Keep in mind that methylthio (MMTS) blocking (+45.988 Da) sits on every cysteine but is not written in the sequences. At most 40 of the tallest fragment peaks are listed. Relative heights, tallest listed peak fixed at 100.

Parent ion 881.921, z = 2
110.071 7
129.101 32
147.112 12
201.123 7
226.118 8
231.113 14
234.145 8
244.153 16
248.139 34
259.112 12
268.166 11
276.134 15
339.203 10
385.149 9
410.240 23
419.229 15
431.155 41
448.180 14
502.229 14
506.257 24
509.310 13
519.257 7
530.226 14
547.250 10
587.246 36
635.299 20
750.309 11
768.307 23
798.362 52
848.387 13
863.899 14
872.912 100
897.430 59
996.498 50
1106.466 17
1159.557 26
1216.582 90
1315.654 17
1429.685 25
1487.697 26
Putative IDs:
1. QFGDVGYVVYESGQSK	0.99
Mods: none
Elemental formula: C79H115N19O27
Calculated monoisotopic mass: 1761.8210 Da
Bonds covered: 12 of 15
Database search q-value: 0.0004
Ions assigned:
129.101	y_1-H2O
147.112	y_1
234.145	y_2
248.139	a_2
276.134	b_2
419.229	y_4
431.155	b_4-NH3
448.180	b_4
506.257	y_5
519.257	a_5
530.226	b_5-NH3
547.250	b_5
587.246	b_6-NH3
635.299	y_6
750.309	b_7-NH3
798.362	y_7
848.387	b_8-H2O
872.912	precursor-H2O++
897.430	y_8
996.498	y_9
1159.557	y_10
1216.582	y_11
1315.654	y_12
1487.697	y_14

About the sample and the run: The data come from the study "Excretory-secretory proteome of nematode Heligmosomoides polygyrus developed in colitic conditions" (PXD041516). Origin (species): Heligmosomoides polygyrus bakeri. L4 larvae collected 6 days post infection, cultured in vitro by sex; excretory-secretory proteins trypsin digested; LC-MS/MS on LTQ Orbitrap Elite (HCD); Mascot search against NCBInr Nematoda. Experimental condition: material: excretory-secretory products; time: L4 stage (6 days post infection). Enzymatic digestion was performed using trypsin. MS/MS acquired on LTQ Orbitrap Elite.